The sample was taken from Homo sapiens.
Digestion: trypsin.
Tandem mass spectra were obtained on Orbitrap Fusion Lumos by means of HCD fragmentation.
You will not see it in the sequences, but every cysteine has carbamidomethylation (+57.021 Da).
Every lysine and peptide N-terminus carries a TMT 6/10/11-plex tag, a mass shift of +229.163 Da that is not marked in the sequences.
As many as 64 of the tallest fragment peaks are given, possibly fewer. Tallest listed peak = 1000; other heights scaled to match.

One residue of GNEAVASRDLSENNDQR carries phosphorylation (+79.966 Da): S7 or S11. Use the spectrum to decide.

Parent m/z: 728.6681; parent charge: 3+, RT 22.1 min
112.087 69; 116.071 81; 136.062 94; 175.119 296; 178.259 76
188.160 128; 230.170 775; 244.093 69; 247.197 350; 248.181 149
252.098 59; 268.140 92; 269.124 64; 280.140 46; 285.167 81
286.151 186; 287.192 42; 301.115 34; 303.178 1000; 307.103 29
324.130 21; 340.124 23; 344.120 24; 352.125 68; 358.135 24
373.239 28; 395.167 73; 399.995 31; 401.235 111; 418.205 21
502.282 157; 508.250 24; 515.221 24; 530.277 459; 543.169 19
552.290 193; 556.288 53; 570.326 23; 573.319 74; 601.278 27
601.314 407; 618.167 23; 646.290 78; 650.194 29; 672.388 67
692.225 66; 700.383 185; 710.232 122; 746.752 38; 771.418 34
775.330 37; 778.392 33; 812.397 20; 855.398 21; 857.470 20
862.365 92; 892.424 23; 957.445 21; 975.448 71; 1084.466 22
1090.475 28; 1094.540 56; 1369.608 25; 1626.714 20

A modification at S7 accounts for y7 at 862.365, y8 at 975.448 and y9 at 1090.475, whereas one at S11 does not. Assigned site S7: GNEAVAS[Phospho]RDLSENNDQR.

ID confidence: confident
Fragment assignments: imm R-NH3 (112.087); y1 (175.119); intact tag (230.170); internal NE (244.093); y2-H2O (285.167); y2-NH3 (286.151); b1 (287.192); y2 (303.178); internal ENN-H2O (340.124); internal NND (344.120); internal ENN (358.135); a2 (373.239); b2 (401.235); y3 (418.205); a3 (502.282); y4-NH3 (515.221); b3 (530.277); b9-H3PO4++ (556.288); a4 (573.319); b4 (601.314); y5 (646.290); a5 (672.388); b5 (700.383); b6 (771.418); y6 (775.330); y7 (862.365); b15-H3PO4++ (892.424); y8-H2O (957.445); y8 (975.448); y9 (1090.475)